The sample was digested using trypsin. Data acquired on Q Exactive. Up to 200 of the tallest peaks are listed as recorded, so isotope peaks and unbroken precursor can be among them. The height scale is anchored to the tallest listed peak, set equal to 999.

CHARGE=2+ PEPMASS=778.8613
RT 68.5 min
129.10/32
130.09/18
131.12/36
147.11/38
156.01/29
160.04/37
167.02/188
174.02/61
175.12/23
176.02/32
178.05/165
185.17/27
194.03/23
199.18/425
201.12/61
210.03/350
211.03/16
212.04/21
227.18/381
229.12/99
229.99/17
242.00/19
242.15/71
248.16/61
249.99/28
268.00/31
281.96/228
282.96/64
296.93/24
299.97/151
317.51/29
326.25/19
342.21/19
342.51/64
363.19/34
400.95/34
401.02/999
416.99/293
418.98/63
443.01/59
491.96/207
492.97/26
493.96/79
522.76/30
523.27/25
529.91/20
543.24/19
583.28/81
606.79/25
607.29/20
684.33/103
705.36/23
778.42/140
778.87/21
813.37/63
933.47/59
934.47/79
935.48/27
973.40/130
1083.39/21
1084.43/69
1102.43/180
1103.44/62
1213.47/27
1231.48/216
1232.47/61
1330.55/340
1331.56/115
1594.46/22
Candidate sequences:
#1 LIVEEC(cam)ETGYDTK (99%)
PTMs: carbamidomethylation on C6
Chemical formula: C66H105N15O26S
Precursor mass error: +0.3 ppm
Order not fixed by the main ion series: G9-Y10
Matched peaks: y1-H2O (129.10), y1-NH3 (130.09), y1 (147.11), a2 (199.18), b2 (227.18), y2 (248.16), b3 (326.25), y3 (363.19), y5 (583.28), y6 (684.33), y7 (813.37), y8 (973.40), y9-H2O (1084.43), y9 (1102.43), y9 iso1 (1103.44), y10-H2O (1213.47), y10 (1231.48), y10 iso1 (1232.47), y11 (1330.55), y11 iso1 (1331.56)